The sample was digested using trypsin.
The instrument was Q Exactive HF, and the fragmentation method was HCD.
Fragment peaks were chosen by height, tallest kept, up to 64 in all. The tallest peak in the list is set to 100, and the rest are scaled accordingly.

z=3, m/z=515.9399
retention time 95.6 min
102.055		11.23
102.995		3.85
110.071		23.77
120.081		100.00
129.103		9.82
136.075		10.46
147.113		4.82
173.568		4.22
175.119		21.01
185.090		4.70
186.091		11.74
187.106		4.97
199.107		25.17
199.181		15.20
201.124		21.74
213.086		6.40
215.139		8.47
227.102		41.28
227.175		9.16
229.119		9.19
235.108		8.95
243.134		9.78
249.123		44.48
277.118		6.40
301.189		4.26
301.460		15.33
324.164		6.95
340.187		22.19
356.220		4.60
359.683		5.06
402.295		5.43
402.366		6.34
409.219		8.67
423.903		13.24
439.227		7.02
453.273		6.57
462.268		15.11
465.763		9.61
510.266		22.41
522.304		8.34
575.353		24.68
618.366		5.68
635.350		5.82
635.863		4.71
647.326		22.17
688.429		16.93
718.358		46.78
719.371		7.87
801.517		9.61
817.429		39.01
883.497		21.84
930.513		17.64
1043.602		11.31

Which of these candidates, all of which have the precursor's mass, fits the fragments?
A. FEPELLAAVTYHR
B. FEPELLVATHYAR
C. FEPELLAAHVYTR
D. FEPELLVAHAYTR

(D)
Matched b and y ions by option: 9 for A, 13 for B, 10 for C and 15 for D.

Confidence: 99%
Fragment assignments:
ion	m/z
y1+ +R	175.12
y3+ +YT	439.23
y4+ +A	510.27
y5+ +H	647.33
y5++	324.16
y6+ +A	718.36
y6++	359.68
y7+ +V	817.43
y7++	409.22
y8+ +L	930.51
y8++	465.76
y9+ +L	1043.60
y9++	522.30
y11++ +PE	635.35
y11+++	423.90
b2+ +FE	277.12
a2+	249.12
internal EP-CO	199.11
internal LL-CO	199.18
internal EL-CO	215.14
internal EP	227.10
internal LL	227.18
internal AY	235.11
internal EL	243.13
internal PEL	340.19
internal ELL	356.22
internal PELL	453.27
imm(E)	102.06
imm(H)	110.07
imm(F)	120.08
imm(Y)	136.08